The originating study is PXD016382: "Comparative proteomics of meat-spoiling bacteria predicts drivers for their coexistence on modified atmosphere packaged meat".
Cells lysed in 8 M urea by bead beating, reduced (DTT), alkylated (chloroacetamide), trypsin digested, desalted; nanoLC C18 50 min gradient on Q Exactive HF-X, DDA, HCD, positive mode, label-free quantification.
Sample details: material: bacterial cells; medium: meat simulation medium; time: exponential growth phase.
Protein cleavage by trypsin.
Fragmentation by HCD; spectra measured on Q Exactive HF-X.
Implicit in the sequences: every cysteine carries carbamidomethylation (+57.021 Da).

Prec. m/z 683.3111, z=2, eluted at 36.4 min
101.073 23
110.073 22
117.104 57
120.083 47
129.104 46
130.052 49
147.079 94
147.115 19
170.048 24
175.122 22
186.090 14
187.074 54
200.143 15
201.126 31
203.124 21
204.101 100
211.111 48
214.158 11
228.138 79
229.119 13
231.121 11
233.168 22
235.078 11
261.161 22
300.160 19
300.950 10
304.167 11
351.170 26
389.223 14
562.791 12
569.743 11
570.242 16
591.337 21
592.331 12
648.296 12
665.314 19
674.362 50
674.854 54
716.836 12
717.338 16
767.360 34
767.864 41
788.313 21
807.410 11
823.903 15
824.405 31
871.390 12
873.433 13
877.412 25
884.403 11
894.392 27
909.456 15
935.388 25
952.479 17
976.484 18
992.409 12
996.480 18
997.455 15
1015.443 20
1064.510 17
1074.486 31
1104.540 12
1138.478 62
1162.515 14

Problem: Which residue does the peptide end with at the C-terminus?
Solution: Residue: glutamine (Q).

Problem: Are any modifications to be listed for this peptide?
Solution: Yes, namely oxidation on M4.

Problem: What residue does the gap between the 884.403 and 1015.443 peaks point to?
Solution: The interval measures 131.040 and matches methionine (M), residue mass 131.040.

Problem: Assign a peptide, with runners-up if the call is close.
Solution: VQPM(+15.99)HSTSMFGQ, very strong, 99%

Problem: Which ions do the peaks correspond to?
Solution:
m/z 204.101: y2
m/z 147.079: y1
m/z 228.138: b2
m/z 1138.478: y10
m/z 187.074: y2-NH3
m/z 130.052: y1-NH3
m/z 211.111: b2-NH3
m/z 120.083: F immonium
m/z 1074.486: y10-CH4SO
m/z 894.392: y8
m/z 351.170: y3
m/z 101.073: Q immonium
m/z 110.073: H immonium
m/z 1015.443: b9
m/z 570.242: PM(+15.99)HST internal
m/z 200.143: a2
m/z 186.090: y2-H2O
m/z 1162.515: b10
m/z 569.743: y10++
m/z 884.403: b8